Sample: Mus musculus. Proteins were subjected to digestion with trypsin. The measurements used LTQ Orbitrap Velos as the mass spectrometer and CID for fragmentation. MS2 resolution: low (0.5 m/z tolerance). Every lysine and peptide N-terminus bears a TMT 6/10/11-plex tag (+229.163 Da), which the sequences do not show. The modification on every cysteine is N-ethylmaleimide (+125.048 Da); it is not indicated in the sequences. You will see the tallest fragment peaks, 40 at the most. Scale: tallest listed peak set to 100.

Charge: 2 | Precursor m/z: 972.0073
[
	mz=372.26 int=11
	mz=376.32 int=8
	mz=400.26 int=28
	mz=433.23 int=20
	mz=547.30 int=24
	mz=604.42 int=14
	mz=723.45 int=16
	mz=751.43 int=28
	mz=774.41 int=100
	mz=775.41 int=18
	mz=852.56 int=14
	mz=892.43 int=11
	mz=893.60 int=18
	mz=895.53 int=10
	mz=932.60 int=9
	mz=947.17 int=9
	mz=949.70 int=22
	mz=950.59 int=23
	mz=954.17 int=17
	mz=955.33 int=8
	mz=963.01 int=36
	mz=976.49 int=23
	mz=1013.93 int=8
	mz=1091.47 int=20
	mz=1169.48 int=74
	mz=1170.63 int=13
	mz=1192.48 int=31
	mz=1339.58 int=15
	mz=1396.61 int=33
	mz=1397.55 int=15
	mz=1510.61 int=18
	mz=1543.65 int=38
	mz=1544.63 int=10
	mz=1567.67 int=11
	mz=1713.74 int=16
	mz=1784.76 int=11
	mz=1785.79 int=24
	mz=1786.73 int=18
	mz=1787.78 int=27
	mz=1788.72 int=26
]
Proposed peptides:
* GIFGFTDSDCIGK, almost certain
Mods: only the fixed ones; Chemical formula: C82[13C]8H137N17[15N]2O26S; Monoisotopic mass: 1941.9912 Da; Precursor error: +4.6 ppm; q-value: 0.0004; Residues the ladder does not order: G1-I2, S8-D9, C10-I11
Fragment ions: 372.26 -> a2, 376.32 -> y1, 400.26 -> b2, 433.23 -> y2, 547.30 -> b3, 604.42 -> b4, 723.45 -> a5, 751.43 -> b5, 774.41 -> y4, 775.41 -> y4+i, 852.56 -> b6, 963.01 -> prec-H2O²⁺, 976.49 -> y6, 1091.47 -> y7, 1169.48 -> b9, 1170.63 -> b9+i, 1192.48 -> y8, 1339.58 -> y9, 1396.61 -> y10, 1510.61 -> b11, 1543.65 -> y11, 1544.63 -> y11+i, 1567.67 -> b12